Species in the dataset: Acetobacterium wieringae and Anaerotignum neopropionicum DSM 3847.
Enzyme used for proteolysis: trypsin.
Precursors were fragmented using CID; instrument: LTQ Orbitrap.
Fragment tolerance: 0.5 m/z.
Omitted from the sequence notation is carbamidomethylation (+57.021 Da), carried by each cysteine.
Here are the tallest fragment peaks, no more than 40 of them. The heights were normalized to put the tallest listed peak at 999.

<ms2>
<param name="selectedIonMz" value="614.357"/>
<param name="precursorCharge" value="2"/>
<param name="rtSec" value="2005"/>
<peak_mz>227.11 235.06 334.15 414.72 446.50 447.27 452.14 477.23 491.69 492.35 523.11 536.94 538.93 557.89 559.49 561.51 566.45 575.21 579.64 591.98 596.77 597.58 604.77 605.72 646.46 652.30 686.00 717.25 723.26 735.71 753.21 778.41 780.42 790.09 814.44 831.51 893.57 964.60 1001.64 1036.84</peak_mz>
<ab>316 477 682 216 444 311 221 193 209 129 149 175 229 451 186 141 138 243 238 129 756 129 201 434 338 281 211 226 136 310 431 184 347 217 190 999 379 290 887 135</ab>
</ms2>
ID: LLGLNASIEAAR, probability 99%
Modifications: none | Theoretical neutral mass: 1226.6983 Da | Explained intensity: 44% | From protein: Methyl-accepting chemotaxis protein 4 (mcp4_1, A0A136WIZ1) | Protein positions: 250-261 | Observed mass: 1226.699 Da | Residues the ladder does not order: G3-L4, E9-R12
Peak annotations: b2 = 227.11; y4 = 446.50; y11^2 = 557.89; y5 = 559.49; parent-18^2 = 605.72; y6 = 646.46; b7-17 = 652.30; y7 = 717.25; y8-17 = 814.44; y8 = 831.51; b9-18 = 893.57; b10-18 = 964.60; y10 = 1001.64